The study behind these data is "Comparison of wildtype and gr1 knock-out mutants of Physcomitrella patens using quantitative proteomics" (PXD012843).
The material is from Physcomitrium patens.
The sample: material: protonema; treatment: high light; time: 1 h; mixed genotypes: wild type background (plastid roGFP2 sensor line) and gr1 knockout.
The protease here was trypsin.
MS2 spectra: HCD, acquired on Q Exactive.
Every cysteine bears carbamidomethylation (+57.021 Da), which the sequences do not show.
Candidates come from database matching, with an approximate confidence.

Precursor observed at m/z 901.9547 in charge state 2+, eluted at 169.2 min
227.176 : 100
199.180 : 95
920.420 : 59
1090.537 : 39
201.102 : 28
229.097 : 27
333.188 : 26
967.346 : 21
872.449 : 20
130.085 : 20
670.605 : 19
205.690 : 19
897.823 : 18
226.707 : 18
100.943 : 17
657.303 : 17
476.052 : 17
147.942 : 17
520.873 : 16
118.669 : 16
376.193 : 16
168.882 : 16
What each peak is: y1-17 = 130.085 | a2 = 199.180 | b2 = 227.176 | y2 = 333.188 | y7 = 920.420 | y9 = 1090.537
Best hit: ILIDEEGLSWDQAWK (high, 90%)
Monoisotopic mass: 1801.8887 Da
Error: +3.4 ppm
Intensity explained: 53%
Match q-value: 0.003
Protein: Alpha-1,4 glucan phosphorylase (LOC112283656, A0A2K1KH00)
Location: 417-431
Species: Physcomitrium patens
Residues the ladder does not order: I3-E6, G7-L8, S9-A13, W14-K15